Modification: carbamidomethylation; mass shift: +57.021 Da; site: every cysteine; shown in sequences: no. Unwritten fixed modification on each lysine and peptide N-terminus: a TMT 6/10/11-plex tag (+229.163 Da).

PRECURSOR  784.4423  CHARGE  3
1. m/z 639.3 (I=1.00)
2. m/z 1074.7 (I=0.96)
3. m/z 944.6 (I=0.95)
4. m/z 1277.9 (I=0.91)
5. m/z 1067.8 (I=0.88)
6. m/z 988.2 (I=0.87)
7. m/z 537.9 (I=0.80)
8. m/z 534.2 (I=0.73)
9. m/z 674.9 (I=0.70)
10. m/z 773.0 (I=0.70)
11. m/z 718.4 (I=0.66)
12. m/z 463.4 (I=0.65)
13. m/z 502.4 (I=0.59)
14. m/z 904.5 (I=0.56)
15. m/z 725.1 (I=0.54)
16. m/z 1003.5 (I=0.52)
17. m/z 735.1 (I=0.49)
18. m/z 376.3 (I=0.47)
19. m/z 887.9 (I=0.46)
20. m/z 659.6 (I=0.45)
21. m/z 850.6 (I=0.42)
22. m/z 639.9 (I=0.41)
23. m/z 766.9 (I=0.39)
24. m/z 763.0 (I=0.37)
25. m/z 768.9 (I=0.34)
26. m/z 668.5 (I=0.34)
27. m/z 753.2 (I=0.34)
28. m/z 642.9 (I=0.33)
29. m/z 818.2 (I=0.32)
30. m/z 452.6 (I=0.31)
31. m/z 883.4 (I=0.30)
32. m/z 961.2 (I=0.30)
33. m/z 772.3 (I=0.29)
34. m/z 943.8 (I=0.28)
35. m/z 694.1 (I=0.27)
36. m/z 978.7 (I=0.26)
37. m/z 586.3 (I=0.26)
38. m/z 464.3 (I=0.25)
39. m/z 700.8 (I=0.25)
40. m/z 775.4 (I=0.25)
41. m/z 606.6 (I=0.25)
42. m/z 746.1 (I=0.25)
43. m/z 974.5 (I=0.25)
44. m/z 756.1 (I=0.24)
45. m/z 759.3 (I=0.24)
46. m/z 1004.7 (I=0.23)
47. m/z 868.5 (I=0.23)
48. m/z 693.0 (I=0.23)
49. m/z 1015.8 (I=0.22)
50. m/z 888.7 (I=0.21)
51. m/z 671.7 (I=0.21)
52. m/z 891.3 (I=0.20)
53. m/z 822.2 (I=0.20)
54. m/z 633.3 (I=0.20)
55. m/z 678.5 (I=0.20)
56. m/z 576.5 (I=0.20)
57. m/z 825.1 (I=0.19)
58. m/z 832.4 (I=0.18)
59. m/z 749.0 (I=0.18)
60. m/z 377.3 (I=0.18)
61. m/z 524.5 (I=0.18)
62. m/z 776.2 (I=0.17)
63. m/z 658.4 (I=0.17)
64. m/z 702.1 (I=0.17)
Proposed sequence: LASGGTMGVAPLPPVWAQLTR 0.90
Mods: only the fixed ones
Theoretical neutral mass: 2350.3034 Da
Error: +0.7 ppm
Bonds covered: 5 of 20
Source protein: Sperm flagellar protein 2 (PAPYR_6105, A0ABQ8UKY8)
Organism: Paratrimastix pyriformis
Observed mass: 2350.305 Da
Order not shown by the fragments: L1-M7, P11-L12, P13-R21
Fragment matches:
1. m/z 639.3 (I=1.00) "unknown"
2. m/z 1074.7 (I=0.96) "b10"
3. m/z 944.6 (I=0.95) "unknown"
4. m/z 1277.9 (I=0.91) "y11"
5. m/z 1067.8 (I=0.88) "y9"
6. m/z 988.2 (I=0.87) "unknown"
7. m/z 537.9 (I=0.80) "b10++"
8. m/z 534.2 (I=0.73) "unknown"
9. m/z 674.9 (I=0.70) "y12++"
10. m/z 773.0 (I=0.70) "unknown"
11. m/z 718.4 (I=0.66) "unknown"
12. m/z 463.4 (I=0.65) "unknown"
13. m/z 502.4 (I=0.59) "unknown"
14. m/z 904.5 (I=0.56) "b8"
15. m/z 725.1 (I=0.54) "unknown"
16. m/z 1003.5 (I=0.52) "b9"
17. m/z 735.1 (I=0.49) "unknown"
18. m/z 376.3 (I=0.47) "unknown"
19. m/z 887.9 (I=0.46) "unknown"
20. m/z 659.6 (I=0.45) "unknown"
21. m/z 850.6 (I=0.42) "unknown"
22. m/z 639.9 (I=0.41) "unknown"
23. m/z 766.9 (I=0.39) "unknown"
24. m/z 763.0 (I=0.37) "unknown"
25. m/z 768.9 (I=0.34) "unknown"
26. m/z 668.5 (I=0.34) "unknown"
27. m/z 753.2 (I=0.34) "y14++"
28. m/z 642.9 (I=0.33) "b12++"
29. m/z 818.2 (I=0.32) "unknown"
30. m/z 452.6 (I=0.31) "unknown"
31. m/z 883.4 (I=0.30) "unknown"
32. m/z 961.2 (I=0.30) "unknown"
33. m/z 772.3 (I=0.29) "unknown"
34. m/z 943.8 (I=0.28) "unknown"
35. m/z 694.1 (I=0.27) "unknown"
36. m/z 978.7 (I=0.26) "unknown"
37. m/z 586.3 (I=0.26) "unknown"
38. m/z 464.3 (I=0.25) "unknown"
39. m/z 700.8 (I=0.25) "unknown"
40. m/z 775.4 (I=0.25) "unknown"
41. m/z 606.6 (I=0.25) "unknown"
42. m/z 746.1 (I=0.25) "unknown"
43. m/z 974.5 (I=0.25) "unknown"
44. m/z 756.1 (I=0.24) "unknown"
45. m/z 759.3 (I=0.24) "unknown"
46. m/z 1004.7 (I=0.23) "unknown"
47. m/z 868.5 (I=0.23) "unknown"
48. m/z 693.0 (I=0.23) "unknown"
49. m/z 1015.8 (I=0.22) "unknown"
50. m/z 888.7 (I=0.21) "unknown"
51. m/z 671.7 (I=0.21) "unknown"
52. m/z 891.3 (I=0.20) "unknown"
53. m/z 822.2 (I=0.20) "unknown"
54. m/z 633.3 (I=0.20) "unknown"
55. m/z 678.5 (I=0.20) "unknown"
56. m/z 576.5 (I=0.20) "unknown"
57. m/z 825.1 (I=0.19) "unknown"
58. m/z 832.4 (I=0.18) "unknown"
59. m/z 749.0 (I=0.18) "unknown"
60. m/z 377.3 (I=0.18) "unknown"
61. m/z 524.5 (I=0.18) "unknown"
62. m/z 776.2 (I=0.17) "unknown"
63. m/z 658.4 (I=0.17) "unknown"
64. m/z 702.1 (I=0.17) "unknown"

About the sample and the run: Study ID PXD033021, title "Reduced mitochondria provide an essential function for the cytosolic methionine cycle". The sample analysed here came from Paratrimastix pyriformis. The sample was digested using trypsin. Which instrument and fragmentation? Orbitrap Fusion and CID. Fragment tolerance: 0.5 m/z.